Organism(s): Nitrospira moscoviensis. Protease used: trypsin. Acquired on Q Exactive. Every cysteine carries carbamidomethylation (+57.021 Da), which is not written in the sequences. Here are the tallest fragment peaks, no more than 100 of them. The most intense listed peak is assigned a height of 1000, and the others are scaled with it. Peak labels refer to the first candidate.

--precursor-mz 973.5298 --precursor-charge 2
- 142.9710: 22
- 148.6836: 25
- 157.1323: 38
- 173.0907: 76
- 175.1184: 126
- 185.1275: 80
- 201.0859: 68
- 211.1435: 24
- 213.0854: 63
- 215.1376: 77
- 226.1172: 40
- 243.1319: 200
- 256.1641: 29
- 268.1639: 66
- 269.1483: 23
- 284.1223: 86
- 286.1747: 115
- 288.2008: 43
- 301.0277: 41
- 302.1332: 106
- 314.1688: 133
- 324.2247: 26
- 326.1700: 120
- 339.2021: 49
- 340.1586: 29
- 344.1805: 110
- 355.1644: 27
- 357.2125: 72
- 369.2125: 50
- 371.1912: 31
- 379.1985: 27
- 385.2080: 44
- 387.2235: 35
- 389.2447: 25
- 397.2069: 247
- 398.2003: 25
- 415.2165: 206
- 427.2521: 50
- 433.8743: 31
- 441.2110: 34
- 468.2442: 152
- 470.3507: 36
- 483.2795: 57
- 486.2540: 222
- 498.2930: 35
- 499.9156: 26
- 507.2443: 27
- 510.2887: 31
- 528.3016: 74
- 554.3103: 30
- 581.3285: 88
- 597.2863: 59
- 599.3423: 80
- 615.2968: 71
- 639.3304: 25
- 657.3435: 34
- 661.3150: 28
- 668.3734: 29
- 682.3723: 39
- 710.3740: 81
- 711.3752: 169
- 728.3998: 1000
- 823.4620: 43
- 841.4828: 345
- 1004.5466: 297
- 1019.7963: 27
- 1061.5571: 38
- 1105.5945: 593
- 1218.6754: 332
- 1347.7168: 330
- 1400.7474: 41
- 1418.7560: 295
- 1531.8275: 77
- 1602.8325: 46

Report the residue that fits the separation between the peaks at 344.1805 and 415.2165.
With a residue mass of 71.0371, alanine (A) matches the gap of 71.0360.

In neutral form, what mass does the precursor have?
Subtract 1.00728 from the m/z and multiply the result by 2: 1945.045 Da.

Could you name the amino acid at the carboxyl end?
It is arginine (R).

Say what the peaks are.
- y1 +R, 175.1184
- y2 +I, 288.2008
- y3 +T, 389.2447
- y6 +PQN, 728.3998
- y7 +I, 841.4828
- y8 +Y, 1004.5466
- y9 +T, 1105.5945
- y11 +EI, 1347.7168
- y12 +A, 1418.7560
- y13 +L, 1531.8275
- b2 +IE, 243.1319
- b3 +T, 344.1805
- b4 +A, 415.2165
- b5 +L, 528.3016
- b6 +A, 599.3423
- b11, 1218.6754
- y6-NH3, 711.3752
- y12-H2O, 1400.7474
- b3-H2O, 326.1700
- b4-H2O, 397.2069
- b5-H2O, 510.2887
- b6-H2O, 581.3285
- b7-H2O, 710.3740
- b8-H2O, 823.4620
- a2, 215.1376
- a4, 387.2235
- AL-CO internal, 157.1323
- TA internal, 173.0907
- AL internal, 185.1275
- AE internal, 201.0859
- IP internal, 211.1435
- PQ internal, 226.1172
- ALA internal, 256.1641
- TAL-H2O internal, 268.1639
- ETA-H2O internal, 284.1223
- TAL internal, 286.1747
- ETA internal, 302.1332
- LAE internal, 314.1688
- IPQ internal, 339.2021
- PQN internal, 340.1586
- TALA internal, 357.2125
- ALAE internal, 385.2080
- LAEI internal, 427.2521
- EITY internal, 507.2443

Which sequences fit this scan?
- IETALAEITYIPQNTIR, probability 0.99

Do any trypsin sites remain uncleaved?
No missed cleavages.